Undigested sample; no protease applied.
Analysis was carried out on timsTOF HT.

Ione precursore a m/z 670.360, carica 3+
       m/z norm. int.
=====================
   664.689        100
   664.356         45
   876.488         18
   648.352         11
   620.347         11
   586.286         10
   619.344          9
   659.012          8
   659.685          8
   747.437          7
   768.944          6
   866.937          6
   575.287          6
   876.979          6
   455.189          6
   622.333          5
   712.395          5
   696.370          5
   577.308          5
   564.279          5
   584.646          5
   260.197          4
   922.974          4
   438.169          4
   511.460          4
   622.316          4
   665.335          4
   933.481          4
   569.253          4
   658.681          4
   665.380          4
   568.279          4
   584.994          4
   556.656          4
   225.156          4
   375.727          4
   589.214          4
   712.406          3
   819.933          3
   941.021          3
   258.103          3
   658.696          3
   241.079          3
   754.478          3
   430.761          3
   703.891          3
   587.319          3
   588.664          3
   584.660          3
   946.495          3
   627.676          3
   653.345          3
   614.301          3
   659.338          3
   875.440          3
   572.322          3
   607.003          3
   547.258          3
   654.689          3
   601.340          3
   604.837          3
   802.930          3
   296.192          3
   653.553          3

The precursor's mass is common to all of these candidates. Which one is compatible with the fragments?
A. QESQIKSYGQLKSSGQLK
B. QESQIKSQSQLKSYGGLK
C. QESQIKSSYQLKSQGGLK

Candidate A. A count of matched b and y ions gives 13 for A, 9 for B and 9 for C.

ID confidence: very strong, 99%
Labelled peaks: b2-NH3 at 241.079 | y2 at 260.197 | y8(2+) at 430.761 | b4-H2O at 455.189 | b5-H2O at 568.279 | b5-NH3 at 569.253 | b10(2+) at 575.287 | y16(3+) at 584.660 | y16(3+) isotope at 584.994 | b5 at 586.286 | y6-H2O at 601.340 | y11(2+) at 604.837 | y6 at 619.344 | y17(3+) at 627.676 | y12(2+) at 648.352 | parent-H2O(3+) at 664.356 | parent-NH3(3+) at 664.689 | b6-H2O at 696.370 | y13-NH3(2+) at 703.891 | y13(2+) at 712.395 | y7 at 747.437 | y14(2+) at 768.944 | b16-NH3(2+) at 866.937 | b16(2+) at 875.440 | y16(2+) at 876.488 | b17-H2O(2+) at 922.974 | y17(2+) at 941.021